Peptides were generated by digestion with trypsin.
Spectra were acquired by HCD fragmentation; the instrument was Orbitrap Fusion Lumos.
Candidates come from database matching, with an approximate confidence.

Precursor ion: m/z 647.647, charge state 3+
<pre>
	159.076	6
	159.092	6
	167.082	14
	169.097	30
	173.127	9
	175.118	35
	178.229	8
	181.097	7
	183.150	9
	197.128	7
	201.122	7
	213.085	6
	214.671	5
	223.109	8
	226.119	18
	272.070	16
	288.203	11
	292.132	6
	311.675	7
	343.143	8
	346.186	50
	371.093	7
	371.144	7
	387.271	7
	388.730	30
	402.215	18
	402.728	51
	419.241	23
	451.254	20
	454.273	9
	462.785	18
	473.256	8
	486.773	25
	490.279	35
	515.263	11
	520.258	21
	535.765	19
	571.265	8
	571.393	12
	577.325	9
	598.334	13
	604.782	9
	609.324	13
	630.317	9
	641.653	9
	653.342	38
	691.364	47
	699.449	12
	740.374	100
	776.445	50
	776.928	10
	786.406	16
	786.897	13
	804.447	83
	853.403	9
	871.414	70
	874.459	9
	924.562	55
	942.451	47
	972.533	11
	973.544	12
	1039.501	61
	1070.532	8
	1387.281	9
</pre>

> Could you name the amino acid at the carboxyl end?
R, arginine.

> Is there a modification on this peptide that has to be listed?
Yes. Modification list: phosphorylation on S7.

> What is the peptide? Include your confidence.
ASIHRGS(+79.97)IPAMSYAPFR (confident)

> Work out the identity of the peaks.
b2	159.076
internal-PA	169.097
internal-SI-CO	173.127
y1	175.118
internal-SI	201.122
b6++	311.675
b7-H3PO4++	346.186
y3-NH3	402.215
b8-H3PO4++	402.728
y3	419.241
b9-H3PO4++	451.254
y4-NH3	473.256
b10-H3PO4++	486.773
y4	490.279
y9++	520.258
b10++	535.765
y5	653.342
b7-H3PO4	691.364
y6	740.374
y14-H3PO4++	786.406
b8-H3PO4	804.447
y7-H2O	853.403
y7	871.414
y8	942.451
b10-H3PO4	972.533
b10-H3PO4 M+1	973.544
y9	1039.501

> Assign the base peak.
m/z 740.374 is identified as y6, representing the last 6 residues (SYAPFR), charge 1+.